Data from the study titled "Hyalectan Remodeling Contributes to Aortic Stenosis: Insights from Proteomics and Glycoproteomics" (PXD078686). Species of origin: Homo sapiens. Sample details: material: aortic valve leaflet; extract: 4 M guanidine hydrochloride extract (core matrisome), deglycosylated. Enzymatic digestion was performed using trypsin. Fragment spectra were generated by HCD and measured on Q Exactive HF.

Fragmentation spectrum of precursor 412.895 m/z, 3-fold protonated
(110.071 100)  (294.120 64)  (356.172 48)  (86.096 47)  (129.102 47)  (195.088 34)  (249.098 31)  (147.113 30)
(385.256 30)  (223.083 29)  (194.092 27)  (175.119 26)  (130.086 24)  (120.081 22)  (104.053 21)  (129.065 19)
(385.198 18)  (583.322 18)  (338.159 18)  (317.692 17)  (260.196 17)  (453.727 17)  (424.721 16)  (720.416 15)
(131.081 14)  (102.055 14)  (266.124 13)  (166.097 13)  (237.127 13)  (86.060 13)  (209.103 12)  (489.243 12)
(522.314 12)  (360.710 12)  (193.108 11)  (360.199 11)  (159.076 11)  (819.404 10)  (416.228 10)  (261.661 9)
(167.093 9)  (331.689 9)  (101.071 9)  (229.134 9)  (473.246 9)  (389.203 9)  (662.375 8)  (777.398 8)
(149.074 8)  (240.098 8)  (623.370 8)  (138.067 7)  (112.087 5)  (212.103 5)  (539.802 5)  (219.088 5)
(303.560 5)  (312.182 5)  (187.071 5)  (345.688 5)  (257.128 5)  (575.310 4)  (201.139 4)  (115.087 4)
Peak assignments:
110.071  H immonium
86.096  L/I immonium
129.102  y1-H2O
147.113  y1
130.086  y1-NH3
583.322  y10++
260.196  y2
424.721  b8++
131.081  a2
102.055  E immonium
489.243  b9++
159.076  b2
331.689  b6++
662.375  b6
112.087  R-NH3 immonium
539.802  y9++
575.310  y5
Interpretation: ASLRPHADELK
Probability correct: 98%
Calculated mass: 1235.6622 Da
Share of listed intensity explained: 35%
Bond coverage: 6 of 10
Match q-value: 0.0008
Source protein: Apolipoprotein A-IV (APOA4, P06727)
Location: 177-187